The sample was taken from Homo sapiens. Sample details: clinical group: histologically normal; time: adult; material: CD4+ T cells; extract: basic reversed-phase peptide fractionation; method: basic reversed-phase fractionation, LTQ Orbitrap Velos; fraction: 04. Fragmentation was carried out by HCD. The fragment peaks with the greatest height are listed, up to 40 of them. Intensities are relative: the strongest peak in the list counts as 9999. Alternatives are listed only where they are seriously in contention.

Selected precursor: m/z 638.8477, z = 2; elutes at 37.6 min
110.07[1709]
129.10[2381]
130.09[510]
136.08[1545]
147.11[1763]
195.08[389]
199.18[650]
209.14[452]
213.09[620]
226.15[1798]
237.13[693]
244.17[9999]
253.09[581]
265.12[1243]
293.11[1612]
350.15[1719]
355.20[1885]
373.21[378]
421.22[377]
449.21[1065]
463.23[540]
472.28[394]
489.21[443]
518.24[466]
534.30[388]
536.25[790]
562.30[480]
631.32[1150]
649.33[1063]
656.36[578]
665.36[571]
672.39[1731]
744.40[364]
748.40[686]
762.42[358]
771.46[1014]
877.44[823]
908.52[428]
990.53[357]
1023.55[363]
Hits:
#1 (carb)-LPDHVSIVEPK (0.99)
Elemental formula: C57H93N15O18
Calculated mass: 1275.6823 Da
Mass error: -1.1 ppm
Explained intensity: 71%
Backbone bonds with an ion: 8 of 10
Protein: Small ribosomal subunit protein uS3 (RPS3, P23396)
Residues: 204-214
Protein's organism: Homo sapiens
Measured neutral mass: 1275.681 Da
Order not shown by the fragments: L1-P2, S6-I7
Labelled peaks:
immonium H: 110.07
a1: 129.10
y1-NH3: 130.09
y1: 147.11
internal HV-CO: 209.14
internal PD: 213.09
a2: 226.15
internal HV: 237.13
y2: 244.17
internal DH: 253.09
internal PDH: 350.15
y3-H2O: 355.20
y3: 373.21
internal PDHV: 449.21
y4: 472.28
internal PDHVS: 536.25
internal PDHVSI: 649.33
y6: 672.39
y7: 771.46
y8: 908.52
y9: 1023.55